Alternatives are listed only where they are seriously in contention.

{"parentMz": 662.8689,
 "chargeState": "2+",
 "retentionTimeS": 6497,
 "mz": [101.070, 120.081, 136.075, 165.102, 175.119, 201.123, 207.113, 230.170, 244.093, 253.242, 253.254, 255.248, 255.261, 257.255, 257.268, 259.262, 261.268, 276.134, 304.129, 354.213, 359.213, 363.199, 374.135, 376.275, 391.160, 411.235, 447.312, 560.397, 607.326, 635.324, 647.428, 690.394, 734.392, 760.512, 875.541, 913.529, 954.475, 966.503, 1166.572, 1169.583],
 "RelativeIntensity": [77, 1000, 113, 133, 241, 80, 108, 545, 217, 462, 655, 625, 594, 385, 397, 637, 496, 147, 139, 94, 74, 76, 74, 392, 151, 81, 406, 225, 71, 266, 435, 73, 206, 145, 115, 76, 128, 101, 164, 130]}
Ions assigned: 101.07 [imm. Q], 120.08 [imm. F], 230.17 [cleaved tag], 304.13 [b3-18], 376.28 [y1], 391.16 [FQD internal], 447.31 [y2], 560.40 [y3], 647.43 [y4], 760.51 [y5], 875.54 [y6]
Top hit: SSFQDLSLAK(tmt) (confidence 99%)
Modifications: a TMT 6/10/11-plex tag on K10
Calculated monoisotopic mass: 1323.7237 Da
Precursor error: -0.4 ppm
Intensity explained: 34%
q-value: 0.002
Observed mass: 1323.723 Da
Order not shown by the fragments: S1-Q4

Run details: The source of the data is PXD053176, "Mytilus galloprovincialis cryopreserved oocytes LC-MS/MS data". Organism of origin: Mytilus galloprovincialis. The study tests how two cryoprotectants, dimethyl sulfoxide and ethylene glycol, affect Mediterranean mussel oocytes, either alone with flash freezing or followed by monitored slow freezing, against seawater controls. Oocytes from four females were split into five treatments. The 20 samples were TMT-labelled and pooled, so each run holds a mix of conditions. The enzyme used for digestion was trypsin. Instrument | LTQ Orbitrap Elite.